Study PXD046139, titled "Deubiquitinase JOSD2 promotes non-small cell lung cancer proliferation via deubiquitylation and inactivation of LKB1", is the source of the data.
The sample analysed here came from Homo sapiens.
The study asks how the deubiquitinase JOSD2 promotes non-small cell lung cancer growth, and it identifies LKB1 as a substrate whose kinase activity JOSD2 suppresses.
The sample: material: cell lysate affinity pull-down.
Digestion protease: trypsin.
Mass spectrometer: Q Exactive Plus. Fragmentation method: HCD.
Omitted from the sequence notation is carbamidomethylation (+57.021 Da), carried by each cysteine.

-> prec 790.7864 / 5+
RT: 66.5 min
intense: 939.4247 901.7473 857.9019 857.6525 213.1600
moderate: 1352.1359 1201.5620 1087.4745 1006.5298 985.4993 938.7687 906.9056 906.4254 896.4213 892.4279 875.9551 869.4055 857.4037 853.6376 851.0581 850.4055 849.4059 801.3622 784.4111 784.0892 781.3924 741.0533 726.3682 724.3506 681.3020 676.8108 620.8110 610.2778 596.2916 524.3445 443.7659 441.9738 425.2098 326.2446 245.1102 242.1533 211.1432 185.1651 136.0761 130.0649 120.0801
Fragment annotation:
y8: 849.4059
y8++: 425.2098
y21++: 1201.5620
y21+++: 801.3622
y22+++: 850.4055
y23+++: 869.4055
y24++: 1352.1359
y24+++: 901.7473
b2: 213.1600
b3: 326.2446
b5: 524.3445
b10: 1006.5298
y2-NH3: 245.1102
y19-H2O++: 1087.4745
a2: 185.1651
int(LP): 211.1432
int(PPCGAL): 596.2916
F immonium: 120.0801
Likeliest peptide: VLLPTPPCGALQPGFPLQHDGERDPFTCPGFASQDK
Confidence: 90%
Other possibilities: none
PTMs: only the fixed ones
Chemical formula: C176H265N47O53S2
Calculated monoisotopic mass: 3948.8927 Da
Intensity explained: 47%
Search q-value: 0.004
Species: Homo sapiens
Neutral mass: 3948.896 Da